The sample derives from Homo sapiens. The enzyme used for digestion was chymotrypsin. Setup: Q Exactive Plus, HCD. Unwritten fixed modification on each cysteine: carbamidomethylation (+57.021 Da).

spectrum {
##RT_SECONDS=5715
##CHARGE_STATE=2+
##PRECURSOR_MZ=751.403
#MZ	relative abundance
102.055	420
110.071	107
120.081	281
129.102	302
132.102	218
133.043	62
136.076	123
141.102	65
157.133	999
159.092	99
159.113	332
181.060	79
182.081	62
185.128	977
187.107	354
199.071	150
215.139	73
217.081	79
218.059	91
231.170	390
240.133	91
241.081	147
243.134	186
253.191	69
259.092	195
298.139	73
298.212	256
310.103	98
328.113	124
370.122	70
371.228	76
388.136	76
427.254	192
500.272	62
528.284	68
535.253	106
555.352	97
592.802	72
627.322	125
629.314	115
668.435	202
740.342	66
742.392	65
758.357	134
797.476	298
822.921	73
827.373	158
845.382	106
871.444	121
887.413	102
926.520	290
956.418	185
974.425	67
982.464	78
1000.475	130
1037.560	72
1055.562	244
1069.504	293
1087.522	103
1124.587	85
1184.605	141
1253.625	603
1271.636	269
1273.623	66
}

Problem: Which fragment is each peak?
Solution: imm. E 102.055 | y1 132.102 | a2 157.133 | int. SV-CO 159.113 | b2 185.128 | int. SV 187.107 | int. ES-H2O 199.071 | int. LE-CO 215.139 | int. ES 217.081 | y2 231.170 | int. EE-H2O 241.081 | int. LE 243.134 | int. EE 259.092 | b3 298.212 | int. EEE-H2O 370.122 | int. LEK 371.228 | int. EEE 388.136 | b4 427.254 | int. EKLE 500.272 | b9(2+) 528.284 | b5 555.352 | b10(2+) 592.802 | b11-H2O(2+) 627.322 | b6 668.435 | parent-H2O(2+) 742.392 | b7 797.476 | b8 926.520 | b9-H2O 1037.560 | b9 1055.562 | b10 1184.605 | b11-H2O 1253.625 | b11 1271.636

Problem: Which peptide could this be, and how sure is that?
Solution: ALLEKLEEEESVL 0.99

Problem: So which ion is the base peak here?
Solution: The m/z 157.133 peak is a2, meaning the first 2 residues (AL), charge 1+, minus CO.

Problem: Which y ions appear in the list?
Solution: y1 and y2.

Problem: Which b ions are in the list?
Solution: b2, b3, b4, b5, b6, b7, b8, b9, b10 and b11.

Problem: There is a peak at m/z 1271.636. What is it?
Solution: Peak at m/z 1271.636, assigned b11: the first 11 residues (ALLEKLEEEES), charge 1+.